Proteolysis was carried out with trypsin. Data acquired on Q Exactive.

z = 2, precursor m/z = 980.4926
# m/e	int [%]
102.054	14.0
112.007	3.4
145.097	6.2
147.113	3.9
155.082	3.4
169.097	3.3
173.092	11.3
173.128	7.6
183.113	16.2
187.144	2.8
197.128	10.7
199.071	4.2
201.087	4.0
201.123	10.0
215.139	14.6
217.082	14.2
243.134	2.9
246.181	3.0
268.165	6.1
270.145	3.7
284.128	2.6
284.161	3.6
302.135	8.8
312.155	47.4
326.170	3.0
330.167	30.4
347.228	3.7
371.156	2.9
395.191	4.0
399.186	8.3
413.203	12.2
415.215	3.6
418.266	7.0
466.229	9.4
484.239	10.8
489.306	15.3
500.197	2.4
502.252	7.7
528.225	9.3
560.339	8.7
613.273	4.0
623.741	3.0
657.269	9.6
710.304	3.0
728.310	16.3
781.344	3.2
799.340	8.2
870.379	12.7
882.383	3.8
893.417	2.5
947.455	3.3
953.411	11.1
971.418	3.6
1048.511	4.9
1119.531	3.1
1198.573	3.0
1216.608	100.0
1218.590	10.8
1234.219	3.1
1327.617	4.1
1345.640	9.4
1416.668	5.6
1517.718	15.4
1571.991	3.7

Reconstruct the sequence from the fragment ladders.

The precursor sits at m/z 980.4926 with charge 2+, so the neutral mass is 1958.971 Da.

y series, read from the C-terminus, beginning at water plus a proton (19.018):
y1 147.113: +128.095 = K
y2 246.181: +99.068 = V
y3 347.228: +101.047 = T
y4 418.266: +71.038 = A
y5 489.306: +71.040 = A
y6 560.339: +71.033 = A
y ion 947.455: +387.116 = an unread stretch
y ion 1048.511: +101.056 = T
y ion 1119.531: +71.020 = A
y ion 1345.640: +226.109 = a gap (could be E + P, in either order)
y ion 1416.668: +71.028 = A
y ion 1517.718: +101.050 = T
Last y -> MH+ (whole peptide): 442.26 = an unread stretch

Series: b; read from: N-terminus; start: a proton (1.007):
b2 201.123: +200.116 = a gap (could be L/I + S, or T + V, in either order)
b3 330.167: +129.044 = E

Joining the ladders at b 330.167 and y 1517.718: 113.10 = L/I

So far the sequence reads (200.116 Da)ELTA(226.109 Da)AT(387.116 Da)AAATVK, with masses in place of the unread parts. I and L are not distinguished.

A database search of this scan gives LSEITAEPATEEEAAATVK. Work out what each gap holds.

LS accounts for the 200.116 gap (calc. 200.116).
EP accounts for the 226.109 gap (calc. 226.095).
EEE accounts for the 387.116 gap (calc. 387.128).
The whole peptide comes to 1958.968 Da, against 1958.971 measured.

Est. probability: 99%
Assignments:
| m/z | ion |
|---|---|
| 1216.608 | y(12) |
| 312.155 | b(3)-H2O |
| 330.167 | b(3) |
| 183.113 | b(2)-H2O |
| 1517.718 | y(15) |
| 489.306 | y(5) |
| 215.139 | IT internal |
| 217.082 | SE internal |
| 102.054 | immonium E |
| 173.092 | TA internal |
| 197.128 | IT-H2O internal |
| 201.123 | b(2) |
| 657.269 | PATEEE internal |
| 1345.640 | y(13) |
| 528.225 | PATEE internal |
| 302.135 | TAE internal |
| 560.339 | y(6) |
| 399.186 | TAEP internal |
| 173.128 | a(2) |
| 418.266 | y(4) |
| 145.097 | TA-CO internal |
| 1416.668 | y(14) |
| 1048.511 | y(10) |
| 199.071 | SE-H2O internal |
| 1327.617 | y(13)-H2O |
| 201.087 | AE internal |
| 147.113 | y(1) |
| 347.228 | y(3) |
| 270.145 | PAT internal |
| 415.215 | EITA internal |
| 155.082 | TA-H2O internal |
| 169.097 | PA internal |
| 947.455 | y(9) |
| 1119.531 | y(11) |
| 1198.573 | y(12)-H2O |
| 246.181 | y(2) |
| 243.134 | EI internal |
| 187.144 | IT-CO internal |